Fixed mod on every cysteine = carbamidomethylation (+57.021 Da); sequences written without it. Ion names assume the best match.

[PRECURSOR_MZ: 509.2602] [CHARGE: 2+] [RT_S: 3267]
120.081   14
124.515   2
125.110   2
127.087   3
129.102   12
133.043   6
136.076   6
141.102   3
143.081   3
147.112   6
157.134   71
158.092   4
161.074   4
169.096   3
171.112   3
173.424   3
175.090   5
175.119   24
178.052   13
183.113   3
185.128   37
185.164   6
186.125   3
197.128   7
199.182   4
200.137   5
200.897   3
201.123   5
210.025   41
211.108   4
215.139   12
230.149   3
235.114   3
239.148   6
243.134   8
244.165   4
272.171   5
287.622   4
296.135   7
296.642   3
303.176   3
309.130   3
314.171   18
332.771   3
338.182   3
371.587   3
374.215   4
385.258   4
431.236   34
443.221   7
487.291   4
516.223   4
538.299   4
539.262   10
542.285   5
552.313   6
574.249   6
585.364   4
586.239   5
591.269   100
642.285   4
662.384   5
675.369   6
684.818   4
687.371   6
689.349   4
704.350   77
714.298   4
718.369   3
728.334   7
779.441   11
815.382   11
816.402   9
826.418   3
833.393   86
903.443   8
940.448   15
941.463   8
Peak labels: y5 at 591.27; y7 at 833.39; y6 at 704.35; a2 at 157.13; b2 at 185.13; y4 at 431.24; y1 at 175.12; b3 at 314.17; internal LE-CO at 215.14; y7-H2O at 815.38; internal LE at 243.13; y5++ at 296.14; immonium C(cam) at 133.04; y5-NH3++ at 287.62; y1-NH3 at 158.09; y3 at 374.22; y2 at 303.18
Best hit: ALEICGAQR
P(correct): 98%
Mods: only the fixed ones
Formula: C41H72N14O14S
Mass error: -1.4 ppm
Bond coverage: 7 of 8
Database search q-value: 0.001
Protein: Testis-specific Y-encoded-like protein 1 (TSPYL1, Q9H0U9)
Location: 131-139
Residues the ladder does not order: A1-L2

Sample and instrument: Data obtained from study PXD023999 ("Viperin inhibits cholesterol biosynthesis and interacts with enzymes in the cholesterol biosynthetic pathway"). This one is from Homo sapiens. The sample: strain: HEK293T; material: cells; genotype: 3x-FLAG empty vector; treatment: anti-FLAG pull-down; extract: anti-FLAG immunoprecipitation. Digestion of the proteins employed trypsin. The measurements used Orbitrap Fusion as the mass spectrometer and HCD for fragmentation.